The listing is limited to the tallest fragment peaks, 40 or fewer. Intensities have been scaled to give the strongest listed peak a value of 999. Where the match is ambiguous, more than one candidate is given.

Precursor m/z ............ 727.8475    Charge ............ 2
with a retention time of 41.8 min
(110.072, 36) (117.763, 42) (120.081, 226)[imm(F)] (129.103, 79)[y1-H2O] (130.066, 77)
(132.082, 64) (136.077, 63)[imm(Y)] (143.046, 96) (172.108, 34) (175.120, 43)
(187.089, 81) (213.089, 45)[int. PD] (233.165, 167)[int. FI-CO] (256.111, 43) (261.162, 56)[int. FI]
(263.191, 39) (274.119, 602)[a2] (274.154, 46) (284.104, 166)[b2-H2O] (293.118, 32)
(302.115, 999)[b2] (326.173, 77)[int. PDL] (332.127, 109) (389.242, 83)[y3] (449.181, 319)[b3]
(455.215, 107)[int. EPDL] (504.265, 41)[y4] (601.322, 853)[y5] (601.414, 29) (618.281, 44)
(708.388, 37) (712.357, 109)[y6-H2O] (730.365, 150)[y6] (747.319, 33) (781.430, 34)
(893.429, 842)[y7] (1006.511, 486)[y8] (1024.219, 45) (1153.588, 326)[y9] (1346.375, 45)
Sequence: DWFIYEPDLEK
Certainty: almost certain
Modifications: none
Chemical formula: C70H95N13O21
Theoretical neutral mass: 1453.6765 Da
Precursor error: +2.7 ppm
Intensity explained: 85%
Bonds covered: 7 of 10
Precursor neutral mass: 1453.680 Da
Order not shown by the fragments: D1-W2, L9-K11

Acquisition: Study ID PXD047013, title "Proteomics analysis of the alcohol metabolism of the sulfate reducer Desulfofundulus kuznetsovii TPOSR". The sample was prepared from Desulfofundulus sp. TPOSR. Conditions of this sample: strain: TPOSR (DSM 110707); genome: GCF_011393055.1; material: cells; treatment: lactate (20 mM) as electron donor; time: mid-exponential phase. Digest: trypsin. Instrument = Orbitrap Exploris 480; fragmentation = HCD.